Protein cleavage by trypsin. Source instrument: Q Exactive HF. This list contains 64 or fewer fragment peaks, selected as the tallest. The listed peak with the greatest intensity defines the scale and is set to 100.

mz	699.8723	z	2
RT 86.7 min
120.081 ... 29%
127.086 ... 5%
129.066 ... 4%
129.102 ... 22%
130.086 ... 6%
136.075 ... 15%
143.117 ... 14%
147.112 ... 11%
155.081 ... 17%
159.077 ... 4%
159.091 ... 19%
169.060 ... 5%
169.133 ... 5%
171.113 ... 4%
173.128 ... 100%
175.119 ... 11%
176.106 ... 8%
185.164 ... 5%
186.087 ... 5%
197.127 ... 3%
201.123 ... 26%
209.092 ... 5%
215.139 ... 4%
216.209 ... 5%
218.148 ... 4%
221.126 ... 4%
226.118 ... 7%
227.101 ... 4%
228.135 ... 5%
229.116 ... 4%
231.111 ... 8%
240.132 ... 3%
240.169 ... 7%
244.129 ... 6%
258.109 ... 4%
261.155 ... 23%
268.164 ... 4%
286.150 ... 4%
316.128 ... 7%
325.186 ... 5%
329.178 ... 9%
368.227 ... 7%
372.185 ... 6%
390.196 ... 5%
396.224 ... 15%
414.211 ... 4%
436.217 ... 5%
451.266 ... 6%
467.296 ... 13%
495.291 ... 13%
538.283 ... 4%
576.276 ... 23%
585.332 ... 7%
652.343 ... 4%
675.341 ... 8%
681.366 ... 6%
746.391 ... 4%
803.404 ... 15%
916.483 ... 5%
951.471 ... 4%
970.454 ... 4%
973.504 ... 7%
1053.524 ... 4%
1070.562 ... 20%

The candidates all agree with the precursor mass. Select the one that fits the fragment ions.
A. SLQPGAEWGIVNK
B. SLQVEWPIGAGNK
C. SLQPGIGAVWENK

Option C: SLQPGIGAVWENK. Series b and y, matched ions: 7 for A, 5 for B and 12 for C.

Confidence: 0.99
Explained peaks:
- 127.09: int(PG-28)
- 129.07: int(GA)
- 129.10: y1-18
- 130.09: y1-17
- 143.12: int(GI-28)
- 147.11: y1
- 155.08: int(PG)
- 159.09: immonium W
- 171.11: int(GI)
- 173.13: a2
- 201.12: b2
- 226.12: int(QP)
- 228.14: int(GIG)
- 244.13: y2-17
- 261.16: y2
- 268.16: int(PGI)
- 316.13: int(WE)
- 325.19: int(PGIG)
- 329.18: b3
- 372.19: y3-18
- 390.20: y3
- 396.22: int(LQPG)
- 414.21: int(GAVW)
- 495.29: int(PGIGAV)
- 576.28: y4
- 675.34: y5
- 746.39: y6
- 803.40: y7
- 916.48: y8
- 973.50: y9
- 1053.52: y10-17
- 1070.56: y10